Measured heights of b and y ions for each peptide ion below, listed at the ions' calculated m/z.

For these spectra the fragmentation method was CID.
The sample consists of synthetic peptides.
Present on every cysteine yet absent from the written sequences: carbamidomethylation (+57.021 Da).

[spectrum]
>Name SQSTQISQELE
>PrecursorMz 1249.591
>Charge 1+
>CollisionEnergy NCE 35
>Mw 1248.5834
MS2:
518.246 = 1 (y4)
532.236 = 3 (b5)
605.278 = 6 (y5)
645.320 = 28 (b6)
718.362 = 13 (y6)
732.352 = 6 (b7)
846.420 = 10 (y7)
860.411 = 22 (b8)
947.468 = 5 (y8)
989.453 = 76 (b9)
1034.500 = 14 (y9)
1102.537 = 100 (b10)

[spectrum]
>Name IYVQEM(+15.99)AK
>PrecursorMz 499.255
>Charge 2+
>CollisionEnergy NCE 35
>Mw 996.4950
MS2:
277.155 = 45 (b2)
361.181 = 8 (y6^2+)
365.185 = 3 (y3)
376.223 = 9 (b3)
442.713 = 7 (y7^2+)
494.228 = 1 (y4)
622.286 = 32 (y5)
633.324 = 1 (b5)
721.355 = 100 (y6)
851.397 = 2 (b7)
884.418 = 8 (y7)

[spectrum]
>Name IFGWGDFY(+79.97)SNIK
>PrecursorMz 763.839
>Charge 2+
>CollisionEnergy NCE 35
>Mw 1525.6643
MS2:
261.160 = 8 (b2)
318.181 = 9 (b3)
374.240 = 1 (y3)
461.272 = 6 (y4)
504.261 = 13 (b4)
561.282 = 4 (b5)
605.252 = 13 (y9^2+)
676.309 = 7 (b6)
704.302 = 18 (y5)
707.297 = 36 (y11^2+)
823.377 = 4 (b7)
851.370 = 21 (y6)
966.397 = 21 (y7)
1023.418 = 100 (y8)
1066.407 = 4 (b8)
1209.498 = 12 (y9)
1266.519 = 48 (y10)
1267.482 = 17 (b10)
1380.566 = 4 (b11)

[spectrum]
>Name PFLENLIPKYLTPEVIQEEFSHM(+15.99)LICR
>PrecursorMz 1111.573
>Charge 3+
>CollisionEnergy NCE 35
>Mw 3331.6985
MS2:
335.150 = 1 (y2)
358.213 = 1 (b3)
448.234 = 2 (y3)
487.255 = 7 (b4)
540.260 = 2 (y8^2+)
561.318 = 4 (y4)
601.298 = 3 (b5)
604.781 = 2 (y9^2+)
669.302 = 3 (y10^2+)
708.353 = 3 (y5)
714.382 = 14 (b6)
715.408 = 8 (b12^2+)
789.874 = 1 (y12^2+)
827.466 = 16 (b7)
828.456 = 9 (b14^2+)
839.408 = 2 (y13^2+)
845.412 = 5 (y6)
903.929 = 1 (y14^2+)
924.519 = 1 (b8)
932.444 = 6 (y7)
934.532 = 2 (b16^2+)
952.456 = 6 (y15^2+)
998.561 = 2 (b17^2+)
1002.979 = 3 (y16^2+)
1052.614 = 2 (b9)
1059.522 = 7 (y17^2+)
1063.083 = 2 (b18^2+)
1079.512 = 12 (y8)
1141.053 = 5 (y18^2+)
1205.101 = 2 (y19^2+)
1208.555 = 3 (y9)
1215.677 = 3 (b10)
1244.654 = 8 (b21^2+)
1253.627 = 100 (y20^2+)
1313.184 = 4 (b22^2+)
1328.761 = 2 (b11)
1337.598 = 4 (y10)
1366.711 = 3 (y22^2+)
1386.701 = 1 (b23^2+)
1423.733 = 2 (y23^2+)
1429.809 = 6 (b12)
1465.656 = 4 (y11)
1544.796 = 1 (y25^2+)
1578.740 = 2 (y12)
1579.801 = 4 (b26^2+)
1903.904 = 3 (y15)

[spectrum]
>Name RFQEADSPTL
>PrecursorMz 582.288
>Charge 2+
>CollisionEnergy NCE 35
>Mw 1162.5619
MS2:
233.150 = 6 (y2)
304.177 = 2 (b2)
316.661 = 2 (b5^2+)
330.202 = 69 (y3)
417.234 = 58 (y4)
432.235 = 8 (b3)
466.217 = 9 (b8^2+)
516.741 = 86 (b9^2+)
532.261 = 12 (y5)
561.278 = 19 (b4)
603.298 = 6 (y6)
632.315 = 16 (b5)
732.341 = 8 (y7)
747.342 = 67 (b6)
834.374 = 100 (b7)
860.400 = 1 (y8)
931.427 = 2 (b8)
1032.474 = 13 (b9)

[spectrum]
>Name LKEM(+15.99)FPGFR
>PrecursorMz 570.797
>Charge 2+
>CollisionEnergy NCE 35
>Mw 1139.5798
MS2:
175.119 = 2 (y1)
242.186 = 21 (b2)
322.187 = 3 (y2)
371.229 = 12 (b3)
379.209 = 4 (y3)
410.207 = 3 (b7^2+)
476.262 = 38 (y4)
514.255 = 55 (y8^2+)
518.264 = 6 (b4)
623.330 = 20 (y5)
665.333 = 11 (b5)
762.385 = 1 (b6)
770.365 = 27 (y6)
819.407 = 2 (b7)
899.408 = 100 (y7)
966.475 = 4 (b8)
1027.503 = 1 (y8)

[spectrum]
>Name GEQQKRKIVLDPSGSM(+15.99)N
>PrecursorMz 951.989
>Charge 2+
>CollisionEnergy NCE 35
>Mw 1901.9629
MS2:
511.182 = 1 (y5)
590.862 = 10 (b10^2+)
608.234 = 48 (y6)
648.375 = 2 (b11^2+)
723.261 = 7 (y7)
727.385 = 2 (b6)
740.418 = 2 (b13^2+)
768.928 = 1 (b14^2+)
812.444 = 3 (b15^2+)
836.345 = 3 (y8)
855.480 = 5 (b7)
858.957 = 4 (y15^2+)
885.962 = 7 (b16^2+)
935.414 = 6 (y9)
968.564 = 4 (b8)
1067.632 = 7 (b9)
1180.716 = 11 (b10)
1295.743 = 100 (b11)

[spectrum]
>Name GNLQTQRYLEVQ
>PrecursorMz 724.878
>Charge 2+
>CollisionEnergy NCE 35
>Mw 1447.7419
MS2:
246.145 = 12 (y2)
285.156 = 1 (b3)
375.187 = 6 (y3)
413.214 = 1 (b4)
481.246 = 5 (b8^2+)
488.271 = 6 (y4)
514.262 = 2 (b5)
537.788 = 2 (b9^2+)
582.804 = 3 (y9^2+)
602.309 = 34 (b10^2+)
639.346 = 9 (y10^2+)
642.321 = 27 (b6)
651.335 = 100 (y5)
696.367 = 7 (y11^2+)
798.422 = 9 (b7)
807.436 = 6 (y6)
935.495 = 3 (y7)
961.485 = 9 (b8)
1036.542 = 6 (y8)
1074.569 = 35 (b9)
1164.601 = 2 (y9)
1203.612 = 45 (b10)
1302.680 = 41 (b11)

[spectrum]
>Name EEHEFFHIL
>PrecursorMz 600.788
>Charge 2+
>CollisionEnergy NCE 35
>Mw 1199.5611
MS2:
245.186 = 12 (y2)
382.245 = 12 (y3)
396.151 = 8 (b3)
471.745 = 67 (y7^2+)
478.698 = 79 (b7^2+)
525.194 = 8 (b4)
529.313 = 8 (y4)
535.241 = 100 (b8^2+)
536.267 = 42 (y8^2+)
676.382 = 17 (y5)
805.424 = 17 (y6)
819.331 = 8 (b6)
942.483 = 4 (y7)
956.390 = 25 (b7)

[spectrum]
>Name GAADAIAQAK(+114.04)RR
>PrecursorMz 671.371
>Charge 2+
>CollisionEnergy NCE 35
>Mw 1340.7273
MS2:
315.130 = 3 (b4)
386.167 = 5 (b5)
422.249 = 2 (y6^2+)
478.791 = 1 (y7^2+)
499.251 = 2 (b6)
506.265 = 2 (b10^2+)
514.310 = 100 (y8^2+)
570.288 = 2 (b7)
571.823 = 5 (y9^2+)
584.315 = 3 (b11^2+)
607.342 = 1 (y10^2+)
642.860 = 2 (y11^2+)
644.395 = 2 (y4)
843.491 = 1 (y6)
1011.522 = 1 (b10)
1167.623 = 5 (b11)

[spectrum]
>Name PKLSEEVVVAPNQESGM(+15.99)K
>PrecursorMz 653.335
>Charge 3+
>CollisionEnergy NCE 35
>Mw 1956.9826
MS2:
226.155 = 2 (b2)
339.239 = 2 (b3)
351.170 = 2 (y3)
392.216 = 1 (b7^2+)
426.271 = 1 (b4)
438.202 = 9 (y4)
441.750 = 11 (b8^2+)
453.703 = 68 (y8^2+)
489.221 = 62 (y9^2+)
491.284 = 27 (b9^2+)
526.803 = 53 (b10^2+)
538.756 = 15 (y10^2+)
555.314 = 4 (b5)
567.244 = 6 (y5)
575.329 = 4 (b11^2+)
588.290 = 6 (y11^2+)
632.351 = 32 (b12^2+)
637.824 = 4 (y12^2+)
684.356 = 2 (b6)
695.303 = 5 (y6)
696.380 = 4 (b13^2+)
760.901 = 5 (b14^2+)
783.425 = 9 (b7)
804.417 = 5 (b15^2+)
809.346 = 5 (y7)
810.383 = 19 (y15^2+)
832.928 = 2 (b16^2+)
866.925 = 10 (y16^2+)
882.493 = 18 (b8)
906.399 = 100 (y8)
930.972 = 1 (y17^2+)
977.436 = 25 (y9)
981.562 = 21 (b9)
1052.599 = 25 (b10)
1076.504 = 4 (y10)

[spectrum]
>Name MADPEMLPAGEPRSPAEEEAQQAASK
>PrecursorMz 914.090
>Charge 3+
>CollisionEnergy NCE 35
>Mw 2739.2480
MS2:
318.112 = 1 (b3)
544.207 = 1 (b5)
675.248 = 4 (b6)
788.332 = 23 (b7)
790.366 = 3 (b15^2+)
799.892 = 11 (y15^2+)
892.924 = 4 (y17^2+)
976.969 = 100 (y19^2+)
1033.511 = 17 (y20^2+)
1099.031 = 7 (y21^2+)
1142.486 = 2 (b11)
1163.553 = 2 (y22^2+)
1212.079 = 22 (y23^2+)
1269.593 = 7 (y24^2+)
1305.111 = 2 (y25^2+)

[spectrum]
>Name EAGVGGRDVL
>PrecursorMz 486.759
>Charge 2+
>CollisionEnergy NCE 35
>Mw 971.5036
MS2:
201.087 = 6 (b2)
231.170 = 3 (y2)
258.108 = 3 (b3)
346.197 = 2 (y3)
357.177 = 17 (b4)
358.208 = 7 (y7^2+)
371.678 = 3 (b8^2+)
386.719 = 9 (y8^2+)
414.198 = 4 (b5)
421.212 = 41 (b9^2+)
422.238 = 14 (y9^2+)
471.220 = 3 (b6)
559.320 = 17 (y5)
616.341 = 100 (y6)
627.321 = 1 (b7)
715.410 = 4 (y7)
742.348 = 5 (b8)
772.431 = 14 (y8)
841.416 = 12 (b9)

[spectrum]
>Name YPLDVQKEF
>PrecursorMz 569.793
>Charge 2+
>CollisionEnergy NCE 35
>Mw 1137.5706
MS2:
166.086 = 6 (y1)
261.123 = 21 (b2)
295.129 = 6 (y2)
325.679 = 9 (y5^2+)
374.207 = 13 (b3)
423.224 = 21 (y3)
439.735 = 8 (y7^2+)
487.253 = 63 (b8^2+)
488.261 = 100 (y8^2+)
489.234 = 48 (b4)
551.282 = 32 (y4)
588.303 = 11 (b5)
650.351 = 25 (y5)
716.361 = 28 (b6)
765.378 = 40 (y6)
844.456 = 39 (b7)
878.462 = 45 (y7)
973.499 = 18 (b8)
975.515 = 14 (y8)